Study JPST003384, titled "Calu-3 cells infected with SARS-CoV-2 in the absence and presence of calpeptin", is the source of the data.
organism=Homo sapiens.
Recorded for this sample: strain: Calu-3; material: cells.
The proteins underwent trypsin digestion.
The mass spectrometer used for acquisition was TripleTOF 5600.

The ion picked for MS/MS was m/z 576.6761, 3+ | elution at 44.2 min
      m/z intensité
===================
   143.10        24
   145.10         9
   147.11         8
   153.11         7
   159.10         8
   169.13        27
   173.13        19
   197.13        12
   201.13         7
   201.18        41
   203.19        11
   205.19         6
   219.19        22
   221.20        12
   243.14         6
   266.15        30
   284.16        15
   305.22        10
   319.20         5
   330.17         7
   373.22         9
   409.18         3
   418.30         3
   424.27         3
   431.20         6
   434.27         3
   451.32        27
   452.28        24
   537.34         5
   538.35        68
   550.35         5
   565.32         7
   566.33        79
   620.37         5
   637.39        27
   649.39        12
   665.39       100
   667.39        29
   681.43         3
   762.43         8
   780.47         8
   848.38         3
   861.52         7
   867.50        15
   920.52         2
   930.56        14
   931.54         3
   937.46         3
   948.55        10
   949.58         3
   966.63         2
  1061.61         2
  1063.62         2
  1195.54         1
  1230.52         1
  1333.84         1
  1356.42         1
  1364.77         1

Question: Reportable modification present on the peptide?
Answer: Yes, this peptide carries an iTRAQ 8-plex tag on the N-terminus and an iTRAQ 8-plex tag on K10.

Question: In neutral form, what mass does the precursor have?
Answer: 1727.006 Da, found by subtracting 1.00728 from the m/z and multiplying the difference by 3.

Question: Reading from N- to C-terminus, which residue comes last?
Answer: K = lysine.

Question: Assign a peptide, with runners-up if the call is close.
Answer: [+304.2054]-FNVPVSLESK[+304.2054] - 0.99

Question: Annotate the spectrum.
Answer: 451.32 [y1+], 538.35 [y2+], 667.39 [y3+], 780.47 [y4+], 867.50 [y5+], 1063.62 [y7+], 452.28 [b1+], 566.33 [b2+], 665.39 [b3+], 762.43 [b4+], 861.52 [b5+], 948.55 [b6+], 1061.61 [b7+], 649.39 [y3-H2O+], 637.39 [a3+], 169.13 [internal VP-CO], 197.13 [internal VP]

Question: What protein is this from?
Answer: SAP domain-containing ribonucleoprotein (SARNP, P82979), residues 110 to 119.